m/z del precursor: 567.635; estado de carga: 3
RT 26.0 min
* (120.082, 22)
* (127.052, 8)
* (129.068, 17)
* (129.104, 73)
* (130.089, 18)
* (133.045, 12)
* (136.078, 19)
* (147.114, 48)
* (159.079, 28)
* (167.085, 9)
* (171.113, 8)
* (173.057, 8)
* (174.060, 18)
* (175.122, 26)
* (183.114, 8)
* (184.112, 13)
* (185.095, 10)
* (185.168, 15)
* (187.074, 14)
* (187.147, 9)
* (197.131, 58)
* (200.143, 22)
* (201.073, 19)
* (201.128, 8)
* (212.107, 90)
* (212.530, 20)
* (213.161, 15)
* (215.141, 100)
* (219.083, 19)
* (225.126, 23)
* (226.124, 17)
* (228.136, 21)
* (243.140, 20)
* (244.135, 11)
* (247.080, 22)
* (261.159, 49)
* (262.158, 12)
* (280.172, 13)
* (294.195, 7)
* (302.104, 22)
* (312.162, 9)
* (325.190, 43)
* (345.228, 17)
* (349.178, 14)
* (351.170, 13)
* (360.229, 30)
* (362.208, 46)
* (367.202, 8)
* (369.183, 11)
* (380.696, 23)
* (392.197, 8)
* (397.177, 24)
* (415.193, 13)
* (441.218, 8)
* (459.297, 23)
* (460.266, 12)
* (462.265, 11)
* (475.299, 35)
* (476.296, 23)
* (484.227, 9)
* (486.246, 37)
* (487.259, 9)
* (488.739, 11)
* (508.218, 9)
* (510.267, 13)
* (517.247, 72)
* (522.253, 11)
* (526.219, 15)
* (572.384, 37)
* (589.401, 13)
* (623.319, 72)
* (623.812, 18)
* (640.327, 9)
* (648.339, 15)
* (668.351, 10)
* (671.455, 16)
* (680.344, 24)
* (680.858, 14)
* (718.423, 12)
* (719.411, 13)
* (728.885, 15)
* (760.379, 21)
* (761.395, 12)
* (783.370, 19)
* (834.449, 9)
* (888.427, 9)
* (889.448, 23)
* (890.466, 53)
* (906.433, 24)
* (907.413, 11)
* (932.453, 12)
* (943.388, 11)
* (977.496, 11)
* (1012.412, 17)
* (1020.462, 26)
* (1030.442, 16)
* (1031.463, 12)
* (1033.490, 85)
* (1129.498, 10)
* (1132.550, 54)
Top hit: DAERPVDC(cam)SVIVVNK (prob. 99%)
Mods: carbamidomethylation on C8 | Monoisotopic mass: 1699.8563 Da | Matched intensity: 20% | Bond coverage: 10 of 14 | From protein: Nuclear receptor coactivator 5 (NCOA5, Q9HCD5) | Protein positions: 193-207
Marked peaks:
y1-H2O 129.104
y1-NH3 130.089
C(cam) immonium 133.045
y1 147.114
a2 159.079
b2 187.074
y2-NH3 244.135
y2 261.159
y3 360.229
b7²⁺ 392.197
y4 459.297
y5 572.384
b6 668.351
y6 671.455
b7 783.370
b8 943.388
b9-H2O 1012.412
b9 1030.442
b10 1129.498

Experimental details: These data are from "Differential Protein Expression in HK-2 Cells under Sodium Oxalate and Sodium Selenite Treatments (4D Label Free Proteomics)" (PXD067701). The sample material stems from Homo sapiens. The protease used was trypsin. Setup: Q Exactive, HCD.